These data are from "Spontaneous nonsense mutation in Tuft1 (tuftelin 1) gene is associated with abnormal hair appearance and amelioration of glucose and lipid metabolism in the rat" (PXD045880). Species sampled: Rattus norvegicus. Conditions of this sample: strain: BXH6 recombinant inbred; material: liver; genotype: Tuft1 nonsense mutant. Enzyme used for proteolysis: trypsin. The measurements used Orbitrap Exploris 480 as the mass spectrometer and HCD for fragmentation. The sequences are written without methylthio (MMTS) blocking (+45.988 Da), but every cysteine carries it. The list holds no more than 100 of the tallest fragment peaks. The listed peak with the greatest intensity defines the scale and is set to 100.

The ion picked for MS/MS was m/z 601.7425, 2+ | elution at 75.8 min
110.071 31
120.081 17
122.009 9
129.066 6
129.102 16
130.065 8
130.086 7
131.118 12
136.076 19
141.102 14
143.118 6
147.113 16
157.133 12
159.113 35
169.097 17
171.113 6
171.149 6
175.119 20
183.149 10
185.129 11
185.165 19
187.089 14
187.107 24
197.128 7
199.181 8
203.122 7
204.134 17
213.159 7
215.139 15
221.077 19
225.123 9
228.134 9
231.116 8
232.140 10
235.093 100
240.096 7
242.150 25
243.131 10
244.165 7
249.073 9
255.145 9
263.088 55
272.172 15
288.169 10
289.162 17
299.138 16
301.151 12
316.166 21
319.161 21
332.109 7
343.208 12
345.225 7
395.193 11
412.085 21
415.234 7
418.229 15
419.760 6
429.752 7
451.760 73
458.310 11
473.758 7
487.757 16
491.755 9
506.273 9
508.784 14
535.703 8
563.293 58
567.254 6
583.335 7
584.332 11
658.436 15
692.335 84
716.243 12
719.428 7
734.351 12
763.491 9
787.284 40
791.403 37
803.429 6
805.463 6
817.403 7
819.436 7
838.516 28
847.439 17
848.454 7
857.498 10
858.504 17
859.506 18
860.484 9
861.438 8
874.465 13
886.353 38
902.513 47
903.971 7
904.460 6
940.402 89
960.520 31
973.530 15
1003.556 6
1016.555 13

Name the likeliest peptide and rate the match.
CLCVEGYAPR
Probability correct: 99%

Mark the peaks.
- 122.01: a1
- 136.08: immonium Y
- 175.12: y1
- 235.09: a2
- 255.15: y2-NH3
- 263.09: b2
- 272.17: y2
- 343.21: y3
- 412.09: b3
- 506.27: y4
- 563.29: y5
- 692.34: y6
- 791.40: y7
- 940.40: y8

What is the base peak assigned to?
Peak at m/z 235.093, assigned a2: the first 2 residues (CL), charge 1+, minus CO.

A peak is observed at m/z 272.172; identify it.
m/z 272.172 is y2: the last 2 residues (PR), charge 1+.

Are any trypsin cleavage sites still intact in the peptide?
No, none.

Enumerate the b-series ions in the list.
b2 and b3.